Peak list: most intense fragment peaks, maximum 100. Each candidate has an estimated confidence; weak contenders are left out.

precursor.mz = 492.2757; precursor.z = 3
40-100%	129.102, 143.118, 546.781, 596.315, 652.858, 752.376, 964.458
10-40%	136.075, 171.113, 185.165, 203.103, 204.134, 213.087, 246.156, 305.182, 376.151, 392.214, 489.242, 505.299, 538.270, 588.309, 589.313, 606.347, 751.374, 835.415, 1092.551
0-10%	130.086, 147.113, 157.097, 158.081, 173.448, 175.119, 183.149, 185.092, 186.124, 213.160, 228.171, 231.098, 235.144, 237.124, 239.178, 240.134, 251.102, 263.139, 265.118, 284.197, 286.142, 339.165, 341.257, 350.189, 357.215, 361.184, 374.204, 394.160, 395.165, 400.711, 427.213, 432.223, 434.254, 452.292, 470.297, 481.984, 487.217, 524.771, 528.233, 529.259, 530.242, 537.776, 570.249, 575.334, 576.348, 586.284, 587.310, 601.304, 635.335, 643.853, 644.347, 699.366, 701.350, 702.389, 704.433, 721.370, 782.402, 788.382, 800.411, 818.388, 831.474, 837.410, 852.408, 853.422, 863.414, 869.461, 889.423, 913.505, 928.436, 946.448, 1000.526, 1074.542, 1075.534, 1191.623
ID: AVIVKENDTLSTGK [0.99]
Molecular formula: C63H111N17O23 | Intensity explained: 71% | Bonds covered: 13 of 13 | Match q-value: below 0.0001 | Species: Enterocloster citroniae | Order not shown by the fragments: none
Peak assignments: y1-18 = 129.102, y1-17 = 130.086, a2 = 143.118, y1 = 147.113, b2 = 171.113, int. VI-28 = 185.165, y2-18 = 186.124, y2 = 204.134, int. VI = 213.160, int. VK = 228.171, b3 = 284.197, y3 = 305.182, int. IVK = 341.257, int. VKE = 357.215, y4-18 = 374.204, y4 = 392.214, int. IVKE = 470.297, int. KEND = 487.217, y5 = 505.299, y10-18(2+) = 537.776, y10-17(2+) = 538.270, y10(2+) = 546.781, y11-18(2+) = 587.310, y6-17 = 589.313, y11(2+) = 596.315, y6 = 606.347, y12-18(2+) = 643.853, y12-17(2+) = 644.347, y12(2+) = 652.858, y13(2+) = 702.389, y7 = 721.370, y8-17 = 818.388, y8 = 835.415, y9-18 = 946.448, y9 = 964.458, y10-18 = 1074.542, y10-17 = 1075.534, y10 = 1092.551, y11 = 1191.623

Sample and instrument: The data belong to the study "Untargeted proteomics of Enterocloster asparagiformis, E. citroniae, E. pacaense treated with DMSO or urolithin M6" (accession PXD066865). Experimental condition: material: cell lysate; treatment: vehicle (DMSO); time: 4 h. Digestion was done with trypsin. Source instrument: Orbitrap Fusion.